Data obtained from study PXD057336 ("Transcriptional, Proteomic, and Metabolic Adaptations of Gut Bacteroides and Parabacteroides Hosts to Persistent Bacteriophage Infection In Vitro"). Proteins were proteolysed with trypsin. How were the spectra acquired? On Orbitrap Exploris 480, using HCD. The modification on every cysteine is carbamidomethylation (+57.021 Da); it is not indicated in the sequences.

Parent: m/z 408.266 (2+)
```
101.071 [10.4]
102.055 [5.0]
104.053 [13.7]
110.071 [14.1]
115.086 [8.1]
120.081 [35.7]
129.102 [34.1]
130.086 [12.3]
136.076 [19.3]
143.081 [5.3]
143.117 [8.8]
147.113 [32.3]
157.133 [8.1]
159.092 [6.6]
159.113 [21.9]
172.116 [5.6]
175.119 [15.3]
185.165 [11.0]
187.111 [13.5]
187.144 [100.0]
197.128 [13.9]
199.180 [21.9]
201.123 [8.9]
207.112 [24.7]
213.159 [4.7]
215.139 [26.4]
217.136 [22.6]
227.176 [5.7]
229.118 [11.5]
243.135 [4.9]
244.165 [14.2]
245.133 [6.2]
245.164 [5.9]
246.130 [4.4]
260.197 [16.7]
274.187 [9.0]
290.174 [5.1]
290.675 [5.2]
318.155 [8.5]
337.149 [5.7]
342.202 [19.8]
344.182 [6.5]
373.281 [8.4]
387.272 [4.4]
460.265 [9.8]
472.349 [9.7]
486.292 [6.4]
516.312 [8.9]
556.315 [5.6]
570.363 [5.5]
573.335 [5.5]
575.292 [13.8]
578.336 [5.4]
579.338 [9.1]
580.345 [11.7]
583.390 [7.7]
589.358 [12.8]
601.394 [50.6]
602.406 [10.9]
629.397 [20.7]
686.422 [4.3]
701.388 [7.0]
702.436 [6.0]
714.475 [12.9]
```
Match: TLEVLIK (prob. 0.98)
Calculated mass: 814.5164 Da
Bond coverage: 6 of 6
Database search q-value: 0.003
Residues the ladder does not order: none
Ions assigned: [(102.055, "imm(E)"), (129.102, "y1-H2O+"), (130.086, "y1-NH3+"), (147.113, "y1+"), (187.144, "a2+"), (197.128, "b2-H2O+"), (215.139, "b2+"), (260.197, "y2+"), (342.202, "int. LEV"), (344.182, "b3+"), (373.281, "y3+"), (472.349, "y4+"), (601.394, "y5+"), (714.475, "y6+")]